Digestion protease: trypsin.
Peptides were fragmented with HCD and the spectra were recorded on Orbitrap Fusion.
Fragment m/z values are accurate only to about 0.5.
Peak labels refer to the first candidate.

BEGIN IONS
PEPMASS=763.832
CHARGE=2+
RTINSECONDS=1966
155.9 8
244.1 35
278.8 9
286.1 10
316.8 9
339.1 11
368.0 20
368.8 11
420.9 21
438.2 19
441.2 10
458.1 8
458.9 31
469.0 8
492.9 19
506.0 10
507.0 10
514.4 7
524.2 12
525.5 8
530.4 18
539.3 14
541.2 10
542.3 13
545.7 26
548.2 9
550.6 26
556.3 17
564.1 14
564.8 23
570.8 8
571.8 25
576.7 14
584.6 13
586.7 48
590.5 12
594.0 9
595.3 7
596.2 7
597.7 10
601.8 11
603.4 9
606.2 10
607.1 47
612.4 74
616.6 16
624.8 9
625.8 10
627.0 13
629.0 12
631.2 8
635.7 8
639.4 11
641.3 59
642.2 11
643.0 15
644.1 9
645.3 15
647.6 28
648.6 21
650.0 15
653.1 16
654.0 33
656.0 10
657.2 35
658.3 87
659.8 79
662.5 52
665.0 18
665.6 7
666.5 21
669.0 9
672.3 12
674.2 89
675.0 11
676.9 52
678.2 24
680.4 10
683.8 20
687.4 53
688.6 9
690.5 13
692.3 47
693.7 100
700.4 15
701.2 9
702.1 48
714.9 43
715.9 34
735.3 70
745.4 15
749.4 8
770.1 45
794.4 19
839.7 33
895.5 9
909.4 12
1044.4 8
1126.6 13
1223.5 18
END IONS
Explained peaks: {"y7+": 794.4, "y8+ +T": 895.5, "y10+ +GC[Propionamide]": 1126.6, "y11+ +P": 1223.5, "y11++": 612.4, "b5+": 458.1, "b3-H2O+": 286.1, "y5+ or y10++": 564.1}
Likeliest peptide: DSTPGC[Propionamide]TTEGQGFR [low]